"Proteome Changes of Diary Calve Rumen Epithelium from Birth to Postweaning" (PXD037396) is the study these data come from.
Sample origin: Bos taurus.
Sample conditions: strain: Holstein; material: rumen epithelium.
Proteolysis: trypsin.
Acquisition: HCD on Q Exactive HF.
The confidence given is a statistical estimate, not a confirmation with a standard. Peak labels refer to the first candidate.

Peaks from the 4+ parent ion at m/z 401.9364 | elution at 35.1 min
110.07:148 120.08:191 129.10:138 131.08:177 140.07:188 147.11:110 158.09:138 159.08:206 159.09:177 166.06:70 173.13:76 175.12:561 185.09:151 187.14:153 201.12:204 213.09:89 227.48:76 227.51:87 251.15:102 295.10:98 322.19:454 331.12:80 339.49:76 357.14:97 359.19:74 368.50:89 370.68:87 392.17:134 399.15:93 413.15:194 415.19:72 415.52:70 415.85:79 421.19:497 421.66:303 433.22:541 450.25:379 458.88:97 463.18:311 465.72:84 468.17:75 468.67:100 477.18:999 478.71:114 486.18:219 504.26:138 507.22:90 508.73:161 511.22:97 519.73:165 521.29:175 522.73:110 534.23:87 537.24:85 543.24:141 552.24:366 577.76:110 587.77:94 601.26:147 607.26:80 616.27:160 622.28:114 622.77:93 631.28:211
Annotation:
| m/z | ion |
|---|---|
| 175.12 | y1 |
| 322.19 | y2 |
| 450.25 | y3 |
| 521.29 | y4 |
| 508.73 | y8^2+ |
| 552.24 | y9^2+ |
| 587.77 | y10^2+ |
| 631.28 | y11^2+ |
| 158.09 | y1-NH3 |
| 433.22 | y3-NH3 |
| 504.26 | y4-NH3 |
| 543.24 | y9-H2O^2+ |
| 622.28 | y11-H2O^2+ |
| 622.77 | y11-NH3^2+ |
| 213.09 | b2-H2O |
| 359.19 | internal ISAS |
| 120.08 | imm F |
Likeliest peptide: ETISASSEQLAQFR + a calcium ion in place of two protons (+37.947 Da) (site open) - 0.90